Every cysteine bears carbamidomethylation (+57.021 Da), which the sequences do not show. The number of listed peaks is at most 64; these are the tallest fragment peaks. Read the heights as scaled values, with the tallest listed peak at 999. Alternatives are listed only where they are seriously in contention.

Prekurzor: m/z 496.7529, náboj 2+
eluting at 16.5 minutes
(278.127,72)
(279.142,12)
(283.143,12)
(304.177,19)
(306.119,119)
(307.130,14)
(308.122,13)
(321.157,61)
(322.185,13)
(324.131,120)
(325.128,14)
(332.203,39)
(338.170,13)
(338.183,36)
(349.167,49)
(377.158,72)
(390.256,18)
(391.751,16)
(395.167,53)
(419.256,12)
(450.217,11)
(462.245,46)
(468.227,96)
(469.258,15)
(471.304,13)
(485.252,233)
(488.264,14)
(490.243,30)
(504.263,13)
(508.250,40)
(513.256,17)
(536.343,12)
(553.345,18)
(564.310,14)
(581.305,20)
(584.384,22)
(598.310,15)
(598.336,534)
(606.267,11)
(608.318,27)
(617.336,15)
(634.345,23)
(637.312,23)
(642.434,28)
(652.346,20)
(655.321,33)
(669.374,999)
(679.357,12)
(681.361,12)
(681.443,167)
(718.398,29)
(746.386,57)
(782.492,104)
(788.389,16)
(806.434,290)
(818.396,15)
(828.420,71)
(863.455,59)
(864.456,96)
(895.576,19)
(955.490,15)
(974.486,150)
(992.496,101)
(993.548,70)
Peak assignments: y2+ (338.183); y3+ (485.252); y4+ (598.336); y5+ (669.374); y6+ (806.434); y7+ (863.455); b3+ (324.131); b4+ (395.167); b5+ (508.250); b6+ (655.321); y2-NH3+ (321.157); y3-NH3+ (468.227); y4-NH3+ (581.305); y5-NH3+ (652.346); b3-H2O+ (306.119); b4-H2O+ (377.158); b5-H2O+ (490.243); b6-H2O+ (637.312); prec+ (992.496); internal HAI (322.185); internal HAIF (469.258)
Peptide call: EGHAIFYR
Match probability: 99%
Modified residues: none; Chemical formula: C46H65N13O12; Theoretical neutral mass: 991.4876 Da; Precursor error: +3.7 ppm; Matched intensity: 67%; Neutral mass: 991.491 Da

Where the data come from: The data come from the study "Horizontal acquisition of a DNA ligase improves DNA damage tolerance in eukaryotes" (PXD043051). Species sampled: Adineta vaga. Sample details: material: whole animal soluble protein extract. Proteolysis was carried out with trypsin. Source instrument: timsTOF Pro.